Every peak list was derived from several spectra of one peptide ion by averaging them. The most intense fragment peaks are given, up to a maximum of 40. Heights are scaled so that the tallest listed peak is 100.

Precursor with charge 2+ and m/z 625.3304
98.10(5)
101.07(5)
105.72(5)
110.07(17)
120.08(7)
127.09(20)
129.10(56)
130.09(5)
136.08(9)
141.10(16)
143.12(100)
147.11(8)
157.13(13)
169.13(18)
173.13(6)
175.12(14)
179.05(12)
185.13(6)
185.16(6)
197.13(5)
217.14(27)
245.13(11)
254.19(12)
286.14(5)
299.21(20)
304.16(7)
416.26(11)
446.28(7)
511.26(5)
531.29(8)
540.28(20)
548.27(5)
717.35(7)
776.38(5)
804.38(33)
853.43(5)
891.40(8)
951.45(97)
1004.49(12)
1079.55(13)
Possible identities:
- [Carbamidomethyl]-IKFSADDIQR (prob. 99%)
PTMs: carbamidomethylation on the N-terminus
Elemental formula: C54H88N16O18
Calculated monoisotopic mass: 1248.6463 Da
Share of listed intensity explained: 53%
Bonds covered: 7 of 9
Source protein: PTS system galactitol-specific EIIC component (gatC, P69831)
Position in protein: 207-216
Species: Escherichia coli
Order not fixed by the main ion series: A5-D6, I8-Q9
Fragment assignments: 101.07 (imm. Q) | 120.08 (imm. F) | 143.12 (a1) | 175.12 (y1) | 299.21 (b2) | 416.26 (y3) | 446.28 (b3) | 531.29 (y4) | 540.28 (y9 2+) | 717.35 (y6) | 804.38 (y7) | 951.45 (y8) | 1079.55 (y9)

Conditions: Organism: Escherichia coli. Note that fragmentation was by HCD.